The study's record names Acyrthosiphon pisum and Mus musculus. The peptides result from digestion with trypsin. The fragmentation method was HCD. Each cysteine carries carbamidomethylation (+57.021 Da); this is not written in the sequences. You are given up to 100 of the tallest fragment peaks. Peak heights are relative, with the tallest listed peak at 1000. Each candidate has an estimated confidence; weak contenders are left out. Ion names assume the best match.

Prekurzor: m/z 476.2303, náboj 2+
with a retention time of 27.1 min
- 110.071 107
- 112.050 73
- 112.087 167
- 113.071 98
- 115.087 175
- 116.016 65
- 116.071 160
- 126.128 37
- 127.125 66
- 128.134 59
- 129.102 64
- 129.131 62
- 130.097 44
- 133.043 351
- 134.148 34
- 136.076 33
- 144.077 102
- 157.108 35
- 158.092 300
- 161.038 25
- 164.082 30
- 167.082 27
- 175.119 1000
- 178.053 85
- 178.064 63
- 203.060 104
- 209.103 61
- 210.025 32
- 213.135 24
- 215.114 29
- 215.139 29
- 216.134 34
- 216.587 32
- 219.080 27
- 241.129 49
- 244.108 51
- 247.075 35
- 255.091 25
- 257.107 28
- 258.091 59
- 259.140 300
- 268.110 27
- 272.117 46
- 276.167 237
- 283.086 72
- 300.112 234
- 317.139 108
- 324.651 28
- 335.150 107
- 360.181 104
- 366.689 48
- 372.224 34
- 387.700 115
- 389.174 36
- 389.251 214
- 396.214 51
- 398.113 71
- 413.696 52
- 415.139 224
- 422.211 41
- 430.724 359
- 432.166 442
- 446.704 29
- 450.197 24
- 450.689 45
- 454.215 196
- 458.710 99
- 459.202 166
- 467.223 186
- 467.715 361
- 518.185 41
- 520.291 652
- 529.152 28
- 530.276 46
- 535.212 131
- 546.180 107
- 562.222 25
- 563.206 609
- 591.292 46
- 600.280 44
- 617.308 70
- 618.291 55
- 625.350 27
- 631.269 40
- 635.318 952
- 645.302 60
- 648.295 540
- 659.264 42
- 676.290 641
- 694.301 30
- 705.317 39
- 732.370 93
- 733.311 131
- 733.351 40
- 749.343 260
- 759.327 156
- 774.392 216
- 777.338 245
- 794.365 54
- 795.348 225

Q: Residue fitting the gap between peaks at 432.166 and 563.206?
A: A residue mass of 131.040, that of methionine (M), matches the observed gap of 131.040.

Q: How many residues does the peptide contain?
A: Peptide length = 7 residues.

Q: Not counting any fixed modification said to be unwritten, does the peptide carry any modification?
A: Modifications to report: none.

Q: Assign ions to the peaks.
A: y1 = 175.12; y5 = 635.32; y4 = 520.29; b5 = 676.29; b4 = 563.21; a5 = 648.30; b3 = 432.17; p-NH3++ = 467.72; a1 = 133.04; y1-NH3 = 158.09; y2-NH3 = 259.14; a6 = 749.34; b6 = 777.34; y2 = 276.17; b2-NH3 = 300.11; b3-NH3 = 415.14; y6-NH3 = 774.39; y3 = 389.25; p-H2O++ = 467.22; imm R-NH3 = 112.09; b6-H2O = 759.33; a4 = 535.21; y6-NH3++ = 387.70; b2 = 317.14; b4-NH3 = 546.18; y5-H2O = 617.31; y5-NH3 = 618.29; y6++ = 396.21; b5-NH3 = 659.26; b6++ = 389.17; y1-H2O = 157.11; int(DM) = 247.08; y3-NH3 = 372.22; int(IT) = 215.14; int(DM-CO) = 219.08

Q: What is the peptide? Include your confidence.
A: CRDMITR (confidence 99%)

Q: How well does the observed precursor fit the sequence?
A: Against the calculated m/z of 476.2286, the error is +3.6 ppm.

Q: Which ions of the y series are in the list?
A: y1, y2, y3, y4, y5 and y6.

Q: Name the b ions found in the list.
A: b2, b3, b4, b5 and b6.